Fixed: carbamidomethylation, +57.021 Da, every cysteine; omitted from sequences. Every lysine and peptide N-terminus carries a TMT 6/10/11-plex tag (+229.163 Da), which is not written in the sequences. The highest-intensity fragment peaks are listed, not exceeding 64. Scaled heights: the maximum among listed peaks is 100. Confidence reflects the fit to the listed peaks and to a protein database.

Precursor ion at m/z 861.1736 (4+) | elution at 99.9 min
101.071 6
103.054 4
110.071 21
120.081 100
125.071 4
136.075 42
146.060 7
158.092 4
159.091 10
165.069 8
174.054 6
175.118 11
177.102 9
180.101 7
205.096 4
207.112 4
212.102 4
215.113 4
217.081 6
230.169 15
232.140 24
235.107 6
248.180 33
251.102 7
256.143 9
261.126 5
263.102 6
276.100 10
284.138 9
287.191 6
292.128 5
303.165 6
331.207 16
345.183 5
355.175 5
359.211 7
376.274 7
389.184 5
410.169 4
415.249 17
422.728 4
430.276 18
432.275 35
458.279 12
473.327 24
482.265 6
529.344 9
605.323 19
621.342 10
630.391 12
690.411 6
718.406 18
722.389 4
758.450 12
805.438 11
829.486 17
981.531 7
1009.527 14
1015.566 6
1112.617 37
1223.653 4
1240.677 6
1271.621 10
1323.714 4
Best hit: GQW[+3.9949]LSGFFDYGSFSEIM[+15.9949]QPWAQTVVVGR [0.90]
Mods: oxidation to kynurenine on W3 and oxidation on M17 | Calculated mass: 3440.6703 Da | Cleavages seen: 18 of 27 | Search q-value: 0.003 | From protein: Acetyl-CoA carboxylase 1 (Acaca, Q5SWU9) | Residues: 1947-1974 | Species: Mus musculus | Measured neutral mass: 3440.665 Da | Residues the ladder does not order: G6-F7, F8-D9, Y10-M17
Annotation:
101.071: Q immonium
120.081: F immonium
136.075: Y immonium
158.092: y1-NH3
159.091: W immonium
175.118: y1
177.102: internal-GF-CO
205.096: internal-GF
207.112: internal-SF-CO
215.113: y2-NH3
217.081: internal-SE
230.169: cleaved tag
232.140: y2
235.107: internal-SF
256.143: internal-PW-CO
261.126: internal-IM[+15.9949]
263.102: internal-FD
276.100: internal-M[+15.9949]Q
284.138: internal-PW
287.191: b1
292.128: internal-SGF
331.207: y3
355.175: internal-PWA
389.184: internal-IM[+15.9949]Q
410.169: internal-FFD
415.249: b2
430.276: y4
529.344: y5
605.323: b3
630.391: y6
690.411: a4
718.406: b4
758.450: y7
805.438: b5
829.486: y8
981.531: a7
1009.527: b7
1015.566: y9
1112.617: y10
1223.653: y11-NH3
1240.677: y11
1271.621: b9
1323.714: y12-CH4SO

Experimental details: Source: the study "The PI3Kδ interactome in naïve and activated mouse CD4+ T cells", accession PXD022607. Species of origin: Mus musculus. Digestion enzyme: trypsin. How were the spectra acquired? On Q Exactive Plus, using HCD.